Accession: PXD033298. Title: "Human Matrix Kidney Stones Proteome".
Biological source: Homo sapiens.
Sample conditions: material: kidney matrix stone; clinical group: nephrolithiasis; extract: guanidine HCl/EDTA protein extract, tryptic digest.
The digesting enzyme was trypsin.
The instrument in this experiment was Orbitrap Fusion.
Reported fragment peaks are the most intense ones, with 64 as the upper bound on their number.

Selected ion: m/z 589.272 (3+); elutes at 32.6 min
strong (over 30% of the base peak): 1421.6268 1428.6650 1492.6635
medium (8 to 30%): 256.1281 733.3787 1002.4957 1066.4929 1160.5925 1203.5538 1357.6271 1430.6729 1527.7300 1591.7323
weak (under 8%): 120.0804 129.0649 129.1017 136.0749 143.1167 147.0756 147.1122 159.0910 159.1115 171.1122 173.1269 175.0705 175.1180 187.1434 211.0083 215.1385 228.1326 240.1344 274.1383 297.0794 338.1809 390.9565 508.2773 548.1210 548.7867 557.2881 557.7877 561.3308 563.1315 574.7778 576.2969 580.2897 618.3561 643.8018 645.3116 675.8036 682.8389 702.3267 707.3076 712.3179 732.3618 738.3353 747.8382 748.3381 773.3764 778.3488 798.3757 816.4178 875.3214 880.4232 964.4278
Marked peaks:
ion	m/z
int. VA-CO	143.1167
a2+	147.0756
imm W	159.0910
int. VA	171.1122
b2+	175.0705
y1+	175.1180
b3-H2O+	256.1281
b3+	274.1383
y5+	561.3308
y6+	618.3561
y11-CH4SO++	643.8018
y11++	675.8036
y7+	733.3787
y8-CH4SO+	816.4178
y8+	880.4232
y9-CH4SO+	1002.4957
y9+	1066.4929
y10+	1203.5538
y12-CH4SO+	1357.6271
y12+	1421.6268
y13-CH4SO+	1428.6650
y13+	1492.6635
y14-CH4SO+	1527.7300
y14+	1591.7323
ID: SSVAAM[+15.9949]HWM[+15.9949]DGSVVTR (99%)
Calculated mass: 1764.7923 Da; Intensity explained: 73%; Species: Homo sapiens; Observed mass: 1764.794 Da; Order taken from the database: S12-T15